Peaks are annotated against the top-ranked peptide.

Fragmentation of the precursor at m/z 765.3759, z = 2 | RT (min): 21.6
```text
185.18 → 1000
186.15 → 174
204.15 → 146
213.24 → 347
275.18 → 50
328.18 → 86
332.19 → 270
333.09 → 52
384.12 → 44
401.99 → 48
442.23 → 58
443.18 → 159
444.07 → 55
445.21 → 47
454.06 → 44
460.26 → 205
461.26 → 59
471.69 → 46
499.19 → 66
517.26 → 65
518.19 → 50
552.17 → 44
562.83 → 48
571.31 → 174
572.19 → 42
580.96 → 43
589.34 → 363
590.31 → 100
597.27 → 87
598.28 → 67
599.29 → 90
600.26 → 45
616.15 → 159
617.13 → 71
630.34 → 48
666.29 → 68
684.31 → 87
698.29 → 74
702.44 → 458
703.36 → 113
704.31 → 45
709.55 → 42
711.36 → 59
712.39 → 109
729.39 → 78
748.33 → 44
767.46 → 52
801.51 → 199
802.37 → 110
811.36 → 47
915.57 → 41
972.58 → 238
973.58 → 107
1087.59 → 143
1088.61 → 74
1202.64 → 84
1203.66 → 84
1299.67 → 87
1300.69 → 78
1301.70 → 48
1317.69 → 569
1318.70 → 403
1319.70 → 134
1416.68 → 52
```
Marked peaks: 204.15 -> y2 +GK | 275.18 -> y3 +A | 332.19 -> y4 +G | 460.26 -> y5 +Q | 589.34 -> y6 +E | 702.44 -> y7 +I | 801.51 -> y8 +V | 915.57 -> y9 +N | 972.58 -> y10 +G | 1087.59 -> y11 +D | 1202.64 -> y12 +D | 1317.69 -> y13 +D | 1416.68 -> y14 +V | 213.24 -> b2 +IV | 328.18 -> b3 +D | 443.18 -> b4 +D | 729.39 -> b7 +DGN | 442.23 -> y5-18 | 571.31 -> y6-18 | 684.31 -> y7-18 | 1299.67 -> y13-18 | 597.27 -> b6-18 | 711.36 -> b7-18 | 712.39 -> b7-17 | 811.36 -> b8-17 | 185.18 -> a2 | 444.07 -> b4 iso1 | 461.26 -> y5 iso1 | 572.19 -> y6-18 iso1 | 590.31 -> y6 iso1 | 703.36 -> y7 iso1 | 802.37 -> y8 iso1 | 973.58 -> y10 iso1 | 1088.61 -> y11 iso1 | 1318.70 -> y13 iso1
Proposed sequence: IVDDDGNVIEQGAGK
Assignment confidence: firm
Calculated monoisotopic mass: 1528.7369 Da
Intensity explained: 77%
Protein match: Uncharacterized protein (Ccel_3043, B8I903)
Residues: 27-41
Protein's organism: Ruminiclostridium cellulolyticum
Measured neutral mass: 1528.737 Da
Stretches of unproven order: G14-K15

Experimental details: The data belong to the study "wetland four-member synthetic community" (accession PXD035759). Conditions of this sample: organism: Ruminiclostridium cellulolyticum + Desulfovibrio vulgaris + Methanospirillum hungatei + Methanosaeta concilii; strain: H10 + Hildenborough + JF-1 + GP6; material: cells (quad-culture cell pellet); medium: modified VM medium with 10 g/L cellulose. For digestion, trypsin was used. Instrument: LTQ Orbitrap Elite (fragmentation by HCD). Fragment masses are of low resolution, good to about 0.5 m/z.